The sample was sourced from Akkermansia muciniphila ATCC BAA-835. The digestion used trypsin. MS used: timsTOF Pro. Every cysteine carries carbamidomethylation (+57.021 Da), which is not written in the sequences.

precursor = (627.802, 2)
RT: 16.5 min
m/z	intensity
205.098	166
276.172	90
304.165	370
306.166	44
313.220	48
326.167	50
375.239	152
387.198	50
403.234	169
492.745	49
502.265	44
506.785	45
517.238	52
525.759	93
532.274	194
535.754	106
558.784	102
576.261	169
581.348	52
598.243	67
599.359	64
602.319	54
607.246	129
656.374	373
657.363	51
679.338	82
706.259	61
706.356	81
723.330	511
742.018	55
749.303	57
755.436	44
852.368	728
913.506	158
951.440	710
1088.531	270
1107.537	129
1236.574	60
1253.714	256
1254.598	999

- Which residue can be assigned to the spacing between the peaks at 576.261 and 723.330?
  The spacing of 147.069 matches phenylalanine (F), whose residue mass is 147.068.

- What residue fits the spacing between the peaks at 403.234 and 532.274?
  Gap 129.040: glutamate (E), residue mass 129.043.

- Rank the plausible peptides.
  {"FGVVEFNEEGK": 0.99}

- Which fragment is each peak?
  - 205.10: b2
- 276.17: a3
- 304.17: b3
- 375.24: a4
- 403.23: b4
- 525.76: y9^2
- 532.27: b5
- 576.26: y5
- 679.34: b6
- 723.33: y6
- 852.37: y7
- 951.44: y8
- 1107.54: y10
- 1254.60: precursor

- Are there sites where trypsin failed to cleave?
  Zero missed sites.

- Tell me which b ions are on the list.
  b2, b3, b4, b5 and b6.

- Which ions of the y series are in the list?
  y5, y6, y7, y8, y9 and y10.